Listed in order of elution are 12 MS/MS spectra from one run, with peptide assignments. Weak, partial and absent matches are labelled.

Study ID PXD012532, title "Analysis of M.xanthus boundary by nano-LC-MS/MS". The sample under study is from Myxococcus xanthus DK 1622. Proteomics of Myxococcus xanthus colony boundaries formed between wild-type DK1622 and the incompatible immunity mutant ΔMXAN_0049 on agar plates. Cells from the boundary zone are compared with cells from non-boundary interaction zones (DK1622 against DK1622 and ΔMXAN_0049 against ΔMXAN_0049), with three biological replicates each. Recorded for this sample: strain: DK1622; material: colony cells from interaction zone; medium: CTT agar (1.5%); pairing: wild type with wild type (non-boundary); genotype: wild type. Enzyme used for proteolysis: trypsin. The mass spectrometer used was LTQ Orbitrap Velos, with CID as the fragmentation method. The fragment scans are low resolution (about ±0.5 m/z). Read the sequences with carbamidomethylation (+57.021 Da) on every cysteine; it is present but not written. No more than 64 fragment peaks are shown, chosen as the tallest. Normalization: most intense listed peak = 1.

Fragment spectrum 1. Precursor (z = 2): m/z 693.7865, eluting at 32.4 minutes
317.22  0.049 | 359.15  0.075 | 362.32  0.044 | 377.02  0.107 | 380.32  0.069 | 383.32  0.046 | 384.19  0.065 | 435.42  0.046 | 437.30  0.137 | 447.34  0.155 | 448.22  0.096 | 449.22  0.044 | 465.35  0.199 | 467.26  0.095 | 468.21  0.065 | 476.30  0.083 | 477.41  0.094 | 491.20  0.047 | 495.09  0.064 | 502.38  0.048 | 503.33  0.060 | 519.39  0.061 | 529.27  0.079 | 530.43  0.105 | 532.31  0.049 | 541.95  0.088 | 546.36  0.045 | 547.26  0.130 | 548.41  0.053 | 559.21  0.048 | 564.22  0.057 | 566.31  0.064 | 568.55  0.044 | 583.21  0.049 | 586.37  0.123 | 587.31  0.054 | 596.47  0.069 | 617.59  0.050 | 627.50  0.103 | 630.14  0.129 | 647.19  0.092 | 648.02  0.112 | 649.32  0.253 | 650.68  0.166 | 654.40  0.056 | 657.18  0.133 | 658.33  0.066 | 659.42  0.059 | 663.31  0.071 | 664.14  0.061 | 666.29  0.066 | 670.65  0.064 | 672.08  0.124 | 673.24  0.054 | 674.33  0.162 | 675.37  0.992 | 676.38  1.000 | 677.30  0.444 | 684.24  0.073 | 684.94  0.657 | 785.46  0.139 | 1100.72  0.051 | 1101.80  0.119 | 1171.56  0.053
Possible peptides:
1) QSAGGSNSACYER | 0.70
Fragment ions:
mz,ion
383.32,b5-18
384.19,b5-17
467.26,y3
541.95,y10-18^2+
586.37,y11^2+
627.50,y4
630.14,y12^2+
684.94,precursor-18^2+
785.46,y6
1100.72,y10
1171.56,y11

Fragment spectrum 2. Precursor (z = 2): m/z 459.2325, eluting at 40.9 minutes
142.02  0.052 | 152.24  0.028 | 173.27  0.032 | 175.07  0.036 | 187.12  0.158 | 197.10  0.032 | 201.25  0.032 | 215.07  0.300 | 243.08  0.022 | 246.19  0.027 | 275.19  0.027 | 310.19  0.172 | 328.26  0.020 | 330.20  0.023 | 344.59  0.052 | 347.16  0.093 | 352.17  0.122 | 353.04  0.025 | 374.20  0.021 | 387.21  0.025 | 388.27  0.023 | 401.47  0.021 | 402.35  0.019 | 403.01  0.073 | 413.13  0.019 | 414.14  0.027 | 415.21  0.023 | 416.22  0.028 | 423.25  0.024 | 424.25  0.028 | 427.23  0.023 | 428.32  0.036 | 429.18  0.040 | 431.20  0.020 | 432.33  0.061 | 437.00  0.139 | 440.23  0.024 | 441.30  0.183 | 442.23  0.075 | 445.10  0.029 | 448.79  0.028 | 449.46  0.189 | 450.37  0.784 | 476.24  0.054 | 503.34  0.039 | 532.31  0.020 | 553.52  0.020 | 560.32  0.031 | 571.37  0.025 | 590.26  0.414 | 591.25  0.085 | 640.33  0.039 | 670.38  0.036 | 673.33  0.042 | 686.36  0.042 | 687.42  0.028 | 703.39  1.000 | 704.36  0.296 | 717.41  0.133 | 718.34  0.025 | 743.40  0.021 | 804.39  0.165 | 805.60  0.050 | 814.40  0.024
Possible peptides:
1) ITINEGDR | 0.85
Precursor mass error: -11.9 ppm
Explained intensity: 67%
Cleavages seen: 6 of 7
Taxon: Myxococcus xanthus
Fragment ions:
mz,ion
175.07,y1
187.12,a2
197.10,b2-18
215.07,b2
310.19,b3-18
328.26,b3
330.20,y3-17
347.16,y3
352.17,y6^2+
424.25,b4-18
450.37,precursor-18^2+
476.24,y4
571.37,b5
590.26,y5
591.25,y5 isotope
686.36,y6-17
703.39,y6
704.36,y6 isotope
743.40,b7
804.39,y7

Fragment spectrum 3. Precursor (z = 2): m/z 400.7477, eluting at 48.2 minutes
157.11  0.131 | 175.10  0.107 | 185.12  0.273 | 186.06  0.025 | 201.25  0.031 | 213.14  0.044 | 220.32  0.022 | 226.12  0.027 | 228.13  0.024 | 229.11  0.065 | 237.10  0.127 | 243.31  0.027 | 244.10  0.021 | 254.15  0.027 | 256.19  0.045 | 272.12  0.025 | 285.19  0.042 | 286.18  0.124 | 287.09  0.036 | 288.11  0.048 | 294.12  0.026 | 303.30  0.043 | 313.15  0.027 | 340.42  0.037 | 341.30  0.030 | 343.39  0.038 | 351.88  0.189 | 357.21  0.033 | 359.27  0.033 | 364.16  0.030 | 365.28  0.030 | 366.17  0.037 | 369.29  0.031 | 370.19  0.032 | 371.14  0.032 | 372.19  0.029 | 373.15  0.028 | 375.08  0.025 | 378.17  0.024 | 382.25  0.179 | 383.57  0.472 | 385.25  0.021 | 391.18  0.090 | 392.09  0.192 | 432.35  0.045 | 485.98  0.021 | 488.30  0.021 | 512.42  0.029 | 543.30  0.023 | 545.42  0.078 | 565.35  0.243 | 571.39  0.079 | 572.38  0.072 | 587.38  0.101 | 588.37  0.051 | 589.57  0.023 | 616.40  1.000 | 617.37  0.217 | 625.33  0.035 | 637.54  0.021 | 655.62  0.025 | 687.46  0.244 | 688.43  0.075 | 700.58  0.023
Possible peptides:
1) IAALEGVK | 0.80
Fragment ions:
mz,ion
157.11,a2
185.12,b2
256.19,b3
285.19,y3-18
286.18,y3-17
303.30,y3
369.29,b4
392.09,precursor-18^2+
432.35,y4
545.42,y5
616.40,y6
617.37,y6 isotope
687.46,y7
688.43,y7 isotope

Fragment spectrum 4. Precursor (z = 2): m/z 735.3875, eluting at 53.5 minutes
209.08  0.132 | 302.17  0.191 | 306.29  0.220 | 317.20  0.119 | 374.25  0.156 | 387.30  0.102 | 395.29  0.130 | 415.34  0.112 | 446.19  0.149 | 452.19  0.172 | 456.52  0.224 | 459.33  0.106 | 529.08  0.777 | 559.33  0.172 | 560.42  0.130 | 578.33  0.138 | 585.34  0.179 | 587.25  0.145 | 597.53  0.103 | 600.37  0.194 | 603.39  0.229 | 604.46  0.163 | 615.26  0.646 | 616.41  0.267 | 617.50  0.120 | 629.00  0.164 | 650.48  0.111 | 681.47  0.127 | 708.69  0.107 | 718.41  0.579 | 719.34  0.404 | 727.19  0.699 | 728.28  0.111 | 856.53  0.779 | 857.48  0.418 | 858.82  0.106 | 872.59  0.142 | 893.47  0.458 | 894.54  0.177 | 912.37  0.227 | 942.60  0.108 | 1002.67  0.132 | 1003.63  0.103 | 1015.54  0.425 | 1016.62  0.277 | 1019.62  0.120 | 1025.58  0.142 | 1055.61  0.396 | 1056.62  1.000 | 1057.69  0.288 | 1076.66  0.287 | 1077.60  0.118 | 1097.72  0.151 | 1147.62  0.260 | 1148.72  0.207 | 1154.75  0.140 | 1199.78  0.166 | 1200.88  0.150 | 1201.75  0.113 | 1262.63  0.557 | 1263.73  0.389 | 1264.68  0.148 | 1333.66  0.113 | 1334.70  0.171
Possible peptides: no confident match

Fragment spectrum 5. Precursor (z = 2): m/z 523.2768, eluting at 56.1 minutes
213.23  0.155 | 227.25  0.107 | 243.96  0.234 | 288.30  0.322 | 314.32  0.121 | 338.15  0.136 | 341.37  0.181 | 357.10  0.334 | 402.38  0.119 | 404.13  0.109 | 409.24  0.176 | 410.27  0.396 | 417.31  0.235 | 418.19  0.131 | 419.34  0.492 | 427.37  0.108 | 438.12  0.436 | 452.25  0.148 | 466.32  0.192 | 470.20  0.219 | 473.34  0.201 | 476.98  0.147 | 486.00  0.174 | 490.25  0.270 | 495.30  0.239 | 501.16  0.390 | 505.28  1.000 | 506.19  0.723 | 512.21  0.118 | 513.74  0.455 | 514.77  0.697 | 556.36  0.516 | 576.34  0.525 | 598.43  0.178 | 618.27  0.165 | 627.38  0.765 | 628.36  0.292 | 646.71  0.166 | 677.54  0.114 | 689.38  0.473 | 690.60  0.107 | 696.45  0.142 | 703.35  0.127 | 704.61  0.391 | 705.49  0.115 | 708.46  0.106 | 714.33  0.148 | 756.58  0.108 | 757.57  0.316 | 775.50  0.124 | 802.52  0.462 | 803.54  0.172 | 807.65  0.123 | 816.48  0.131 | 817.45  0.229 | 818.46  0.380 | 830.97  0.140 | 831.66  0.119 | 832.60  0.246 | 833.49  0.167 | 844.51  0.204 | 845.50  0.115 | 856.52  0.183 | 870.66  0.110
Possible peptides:
1) GADALQAMLR | 0.65
Fragment ions:
mz,ion
288.30,y2
410.27,b5-18
419.34,y3
473.34,y4-17
490.25,y4
556.36,b6
618.27,y5
627.38,b7
628.36,b7 isotope
802.52,y7
803.54,y7 isotope

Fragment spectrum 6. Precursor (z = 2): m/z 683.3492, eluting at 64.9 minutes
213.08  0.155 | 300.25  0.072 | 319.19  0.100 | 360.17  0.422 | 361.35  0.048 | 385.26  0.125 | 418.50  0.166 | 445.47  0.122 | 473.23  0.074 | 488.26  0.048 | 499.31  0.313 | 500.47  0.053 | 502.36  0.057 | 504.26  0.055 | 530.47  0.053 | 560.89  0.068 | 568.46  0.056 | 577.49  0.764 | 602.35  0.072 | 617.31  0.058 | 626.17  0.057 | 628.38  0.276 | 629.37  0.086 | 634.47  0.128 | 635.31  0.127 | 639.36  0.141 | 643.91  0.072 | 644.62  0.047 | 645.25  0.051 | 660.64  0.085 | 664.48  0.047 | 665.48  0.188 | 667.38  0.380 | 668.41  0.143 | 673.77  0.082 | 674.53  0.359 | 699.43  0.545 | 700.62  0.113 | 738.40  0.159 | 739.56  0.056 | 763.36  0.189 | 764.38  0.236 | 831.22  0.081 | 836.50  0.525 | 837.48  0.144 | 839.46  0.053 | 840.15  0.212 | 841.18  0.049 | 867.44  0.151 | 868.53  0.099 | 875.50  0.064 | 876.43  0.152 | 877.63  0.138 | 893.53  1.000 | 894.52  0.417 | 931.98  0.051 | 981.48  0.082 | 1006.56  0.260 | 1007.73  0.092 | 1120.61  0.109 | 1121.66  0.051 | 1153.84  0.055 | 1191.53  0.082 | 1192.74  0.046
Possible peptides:
1) PDFLGHAENPLR | 0.99
Precursor mass error: +0.1 ppm
Explained intensity: 72%
Cleavages seen: 9 of 11
Taxon: Myxococcus xanthus
Fragment ions:
mz,ion
213.08,b2
360.17,b3
361.35,b3 isotope
385.26,y3
473.23,b4
499.31,y4
500.47,y4 isotope
502.36,a5
530.47,b5
568.46,y10-18^2+
577.49,y10^2+
628.38,y5
629.37,y5 isotope
639.36,a6
667.38,b6
668.41,b6 isotope
674.53,precursor-18^2+
699.43,y6
700.62,y6 isotope
738.40,b7
739.56,b7 isotope
836.50,y7
837.48,y7 isotope
839.46,a8
867.44,b8
868.53,b8 isotope
875.50,y8-18
876.43,y8-17
893.53,y8
894.52,y8 isotope
981.48,b9
1006.56,y9
1007.73,y9 isotope
1191.53,b11

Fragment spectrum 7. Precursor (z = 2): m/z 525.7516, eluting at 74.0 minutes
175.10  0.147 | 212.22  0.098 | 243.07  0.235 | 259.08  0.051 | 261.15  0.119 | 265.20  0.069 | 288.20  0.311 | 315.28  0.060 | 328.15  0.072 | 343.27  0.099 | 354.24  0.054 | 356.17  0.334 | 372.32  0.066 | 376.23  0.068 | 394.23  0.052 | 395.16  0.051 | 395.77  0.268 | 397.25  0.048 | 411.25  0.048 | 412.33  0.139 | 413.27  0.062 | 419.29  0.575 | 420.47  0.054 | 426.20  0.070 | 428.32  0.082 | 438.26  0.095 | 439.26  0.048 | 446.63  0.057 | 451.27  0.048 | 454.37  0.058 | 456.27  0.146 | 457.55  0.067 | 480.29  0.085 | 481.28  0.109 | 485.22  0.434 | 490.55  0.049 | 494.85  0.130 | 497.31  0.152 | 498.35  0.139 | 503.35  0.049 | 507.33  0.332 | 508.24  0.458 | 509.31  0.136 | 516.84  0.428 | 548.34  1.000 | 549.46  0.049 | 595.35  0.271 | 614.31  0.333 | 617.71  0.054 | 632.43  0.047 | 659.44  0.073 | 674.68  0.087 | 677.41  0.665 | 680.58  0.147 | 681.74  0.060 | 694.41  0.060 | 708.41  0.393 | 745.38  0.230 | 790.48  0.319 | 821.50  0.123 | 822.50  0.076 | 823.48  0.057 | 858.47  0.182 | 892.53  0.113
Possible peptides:
1) EMLEEMLR | 0.95
Precursor mass error: +0.1 ppm
Explained intensity: 55%
Cleavages seen: 6 of 7
Taxon: Myxococcus xanthus
Fragment ions:
mz,ion
175.10,y1
243.07,b2-18
261.15,b2
288.20,y2
356.17,b3-18
395.77,y6^2+
419.29,y3
420.47,y3 isotope
485.22,b4-18
503.35,b4
516.84,precursor-18^2+
548.34,y4
549.46,y4 isotope
614.31,b5-18
632.43,b5
659.44,y5-18
677.41,y5
745.38,b6-18
790.48,y6
858.47,b7-18

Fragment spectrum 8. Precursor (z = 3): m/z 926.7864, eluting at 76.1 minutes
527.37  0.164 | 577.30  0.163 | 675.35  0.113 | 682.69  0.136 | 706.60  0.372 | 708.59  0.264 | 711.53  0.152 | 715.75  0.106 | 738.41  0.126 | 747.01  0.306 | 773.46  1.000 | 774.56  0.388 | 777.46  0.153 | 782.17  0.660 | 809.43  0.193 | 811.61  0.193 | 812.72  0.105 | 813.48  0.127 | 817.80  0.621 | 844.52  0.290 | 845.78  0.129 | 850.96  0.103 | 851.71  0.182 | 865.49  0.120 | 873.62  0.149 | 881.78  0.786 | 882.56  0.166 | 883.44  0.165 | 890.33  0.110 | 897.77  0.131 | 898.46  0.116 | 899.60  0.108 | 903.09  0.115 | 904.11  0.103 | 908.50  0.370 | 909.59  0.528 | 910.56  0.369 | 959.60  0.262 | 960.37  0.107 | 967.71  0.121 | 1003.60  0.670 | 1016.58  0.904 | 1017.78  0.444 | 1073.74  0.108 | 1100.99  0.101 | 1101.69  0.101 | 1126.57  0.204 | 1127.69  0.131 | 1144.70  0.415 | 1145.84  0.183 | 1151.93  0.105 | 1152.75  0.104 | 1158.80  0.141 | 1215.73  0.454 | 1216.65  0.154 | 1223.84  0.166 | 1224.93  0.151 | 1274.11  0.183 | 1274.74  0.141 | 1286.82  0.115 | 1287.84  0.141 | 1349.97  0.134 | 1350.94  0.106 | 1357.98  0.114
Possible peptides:
1) LHFEPAGNDAQGLAAAAQGDAPVDMVGR | 0.98
Precursor mass error: +6.6 ppm
Explained intensity: 47%
Cleavages seen: 11 of 27
Taxon: Myxococcus xanthus
Fragment ions:
mz,ion
527.37,b4
577.30,y5
711.53,b14^2+
747.01,b15^2+
773.46,y7
774.56,y7 isotope
817.80,b17^2+
844.52,y8
959.60,y9
1003.60,b21^2+
1016.58,y10
1017.78,y10 isotope
1101.69,b23^2+
1126.57,y24^2+ or y11-18
1144.70,y11
1145.84,y11 isotope
1215.73,y12
1216.65,y12 isotope
1274.11,b26^2+
1286.82,y13

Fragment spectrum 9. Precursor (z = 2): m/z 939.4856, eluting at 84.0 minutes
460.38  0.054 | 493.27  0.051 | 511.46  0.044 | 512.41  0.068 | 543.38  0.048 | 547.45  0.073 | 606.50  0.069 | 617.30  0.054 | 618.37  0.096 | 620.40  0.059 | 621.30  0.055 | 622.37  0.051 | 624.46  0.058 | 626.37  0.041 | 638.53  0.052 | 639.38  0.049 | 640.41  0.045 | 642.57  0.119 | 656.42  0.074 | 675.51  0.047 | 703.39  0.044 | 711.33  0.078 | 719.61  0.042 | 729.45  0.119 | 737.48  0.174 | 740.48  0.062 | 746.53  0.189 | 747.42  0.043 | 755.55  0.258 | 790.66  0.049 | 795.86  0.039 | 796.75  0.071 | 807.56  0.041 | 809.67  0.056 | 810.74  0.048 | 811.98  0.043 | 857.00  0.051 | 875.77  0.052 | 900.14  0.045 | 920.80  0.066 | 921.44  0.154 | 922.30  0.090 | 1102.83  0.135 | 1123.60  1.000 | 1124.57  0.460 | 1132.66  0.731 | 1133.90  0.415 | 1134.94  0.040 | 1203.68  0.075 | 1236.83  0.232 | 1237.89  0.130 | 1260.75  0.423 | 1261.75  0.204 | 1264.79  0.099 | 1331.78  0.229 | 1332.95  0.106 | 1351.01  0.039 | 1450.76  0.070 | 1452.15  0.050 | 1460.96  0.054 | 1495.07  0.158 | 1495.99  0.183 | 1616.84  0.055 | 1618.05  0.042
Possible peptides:
1) SPAQYAGAPVGYVLEIDK | 0.90
Precursor mass error: -0.2 ppm
Explained intensity: 28%
Cleavages seen: 6 of 17
Taxon: Myxococcus xanthus
Fragment ions:
mz,ion
547.45,b5
617.30,y5
618.37,b6
675.51,b7
729.45,b8-17
746.53,b8
747.42,b8 isotope
1132.66,y10
1203.68,y11
1260.75,y12
1331.78,y13
1332.95,y13 isotope
1616.84,b16

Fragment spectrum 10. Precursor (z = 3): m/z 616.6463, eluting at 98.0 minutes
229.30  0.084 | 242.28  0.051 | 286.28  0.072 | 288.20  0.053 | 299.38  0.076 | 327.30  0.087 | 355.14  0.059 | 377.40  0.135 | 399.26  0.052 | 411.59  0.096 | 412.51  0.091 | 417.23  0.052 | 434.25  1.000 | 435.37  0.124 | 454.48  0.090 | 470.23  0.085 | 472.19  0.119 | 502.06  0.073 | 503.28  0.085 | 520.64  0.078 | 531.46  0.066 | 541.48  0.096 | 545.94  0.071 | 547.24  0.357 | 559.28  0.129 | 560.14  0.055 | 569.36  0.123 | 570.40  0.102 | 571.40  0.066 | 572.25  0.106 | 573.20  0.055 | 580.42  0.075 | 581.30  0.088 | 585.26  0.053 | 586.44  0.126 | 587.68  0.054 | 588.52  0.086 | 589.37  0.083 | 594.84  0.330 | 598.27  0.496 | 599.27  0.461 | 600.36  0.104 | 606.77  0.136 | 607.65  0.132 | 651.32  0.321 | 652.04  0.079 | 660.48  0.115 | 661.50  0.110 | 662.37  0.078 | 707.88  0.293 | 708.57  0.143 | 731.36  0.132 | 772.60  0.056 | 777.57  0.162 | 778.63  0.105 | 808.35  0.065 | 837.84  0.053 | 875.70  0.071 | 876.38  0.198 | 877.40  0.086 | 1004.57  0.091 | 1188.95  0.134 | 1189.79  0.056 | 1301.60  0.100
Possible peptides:
1) FTDEEGEPVLALIGAMR | 0.99
Precursor mass error: +1.9 ppm
Explained intensity: 41%
Cleavages seen: 9 of 16
Taxon: Myxococcus xanthus
Fragment ions:
mz,ion
288.20,y2-18
377.40,y3
417.23,y4-17
434.25,y4
435.37,y4 isotope
472.19,y9^2+
547.24,y5
559.28,b10^2+
585.26,y11^2+
594.84,b11^2+
651.32,b12^2+
660.48,y6
707.88,b13^2+
731.36,y7
808.35,b7
1004.57,b9
1301.60,b12

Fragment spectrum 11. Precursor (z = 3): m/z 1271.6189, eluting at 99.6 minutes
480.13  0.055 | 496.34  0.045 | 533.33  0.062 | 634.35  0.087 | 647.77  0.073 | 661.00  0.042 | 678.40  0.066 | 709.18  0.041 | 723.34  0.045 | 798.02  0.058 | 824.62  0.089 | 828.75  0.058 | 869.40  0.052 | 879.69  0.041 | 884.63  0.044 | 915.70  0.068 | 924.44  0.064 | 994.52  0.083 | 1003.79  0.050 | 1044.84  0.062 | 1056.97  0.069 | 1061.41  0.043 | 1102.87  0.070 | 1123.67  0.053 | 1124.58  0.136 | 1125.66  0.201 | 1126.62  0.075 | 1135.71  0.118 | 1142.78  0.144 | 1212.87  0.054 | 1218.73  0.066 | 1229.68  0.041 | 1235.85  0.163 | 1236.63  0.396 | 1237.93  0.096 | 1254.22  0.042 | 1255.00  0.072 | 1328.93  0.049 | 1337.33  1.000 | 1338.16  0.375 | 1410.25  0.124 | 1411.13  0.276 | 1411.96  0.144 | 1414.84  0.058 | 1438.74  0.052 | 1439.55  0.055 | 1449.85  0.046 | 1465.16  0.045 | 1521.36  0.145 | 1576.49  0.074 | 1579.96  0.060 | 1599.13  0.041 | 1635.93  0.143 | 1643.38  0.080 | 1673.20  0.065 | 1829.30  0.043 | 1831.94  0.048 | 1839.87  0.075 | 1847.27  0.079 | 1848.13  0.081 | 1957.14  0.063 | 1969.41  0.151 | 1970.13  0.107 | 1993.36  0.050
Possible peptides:
1) FQQENSLFFPPELNFEPIDDGLPGSSLFGTSQVR | 0.30
2) FQQENSLFFPPELNFEPLDDGLPGSSLFGTSQVR | 0.30
These differ only by I and L, which have the same mass.
Fragment ions, assuming the first:
mz,ion
533.33,b4
994.52,y9 or b8
1123.67,b9-18
1124.58,b9-17
1218.73,y12-17
1235.85,y12
1410.25,y26^2+ or b25^2+
1635.93,y16
1957.14,y19-18

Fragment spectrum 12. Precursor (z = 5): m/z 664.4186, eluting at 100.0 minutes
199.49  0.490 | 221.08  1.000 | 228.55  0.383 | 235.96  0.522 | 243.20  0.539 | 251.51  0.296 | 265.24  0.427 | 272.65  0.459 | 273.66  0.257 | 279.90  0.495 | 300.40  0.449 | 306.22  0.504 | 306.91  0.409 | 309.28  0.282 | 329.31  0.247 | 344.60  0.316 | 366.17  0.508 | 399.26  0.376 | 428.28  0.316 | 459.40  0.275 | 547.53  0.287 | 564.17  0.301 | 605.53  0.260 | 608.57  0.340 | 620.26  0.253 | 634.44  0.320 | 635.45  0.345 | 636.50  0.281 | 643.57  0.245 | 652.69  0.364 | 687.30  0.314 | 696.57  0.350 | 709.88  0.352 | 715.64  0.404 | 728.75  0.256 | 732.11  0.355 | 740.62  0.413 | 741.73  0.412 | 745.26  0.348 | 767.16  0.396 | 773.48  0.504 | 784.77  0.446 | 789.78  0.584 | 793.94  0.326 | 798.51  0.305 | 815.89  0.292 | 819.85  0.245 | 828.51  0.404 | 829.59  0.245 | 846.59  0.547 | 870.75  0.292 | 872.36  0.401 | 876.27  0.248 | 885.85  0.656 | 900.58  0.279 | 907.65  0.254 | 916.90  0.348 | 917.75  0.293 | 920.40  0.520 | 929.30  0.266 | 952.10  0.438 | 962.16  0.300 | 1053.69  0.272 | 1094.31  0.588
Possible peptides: none found